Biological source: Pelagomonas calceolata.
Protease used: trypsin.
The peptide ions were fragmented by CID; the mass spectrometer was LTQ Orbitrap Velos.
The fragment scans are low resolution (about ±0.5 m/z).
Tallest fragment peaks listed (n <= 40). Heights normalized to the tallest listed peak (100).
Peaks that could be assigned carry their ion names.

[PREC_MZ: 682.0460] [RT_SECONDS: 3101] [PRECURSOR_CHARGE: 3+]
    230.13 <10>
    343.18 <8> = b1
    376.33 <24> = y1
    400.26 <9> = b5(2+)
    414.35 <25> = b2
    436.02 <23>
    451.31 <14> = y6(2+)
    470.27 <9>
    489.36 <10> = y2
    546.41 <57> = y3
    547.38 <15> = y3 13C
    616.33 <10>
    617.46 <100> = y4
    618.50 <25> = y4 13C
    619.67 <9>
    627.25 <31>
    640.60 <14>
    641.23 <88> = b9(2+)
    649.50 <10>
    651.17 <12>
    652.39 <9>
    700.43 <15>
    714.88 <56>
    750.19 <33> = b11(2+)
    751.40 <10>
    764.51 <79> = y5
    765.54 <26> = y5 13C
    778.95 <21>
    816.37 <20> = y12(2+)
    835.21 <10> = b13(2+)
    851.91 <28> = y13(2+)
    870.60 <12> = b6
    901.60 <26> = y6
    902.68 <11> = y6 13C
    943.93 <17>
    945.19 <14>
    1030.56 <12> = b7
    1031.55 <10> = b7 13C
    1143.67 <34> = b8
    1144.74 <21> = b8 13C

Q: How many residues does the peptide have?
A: 14 residues in total.

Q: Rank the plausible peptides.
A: (tmt)-IAPC(cam)QAC(cam)IHFAGLK(tmt) (0.99)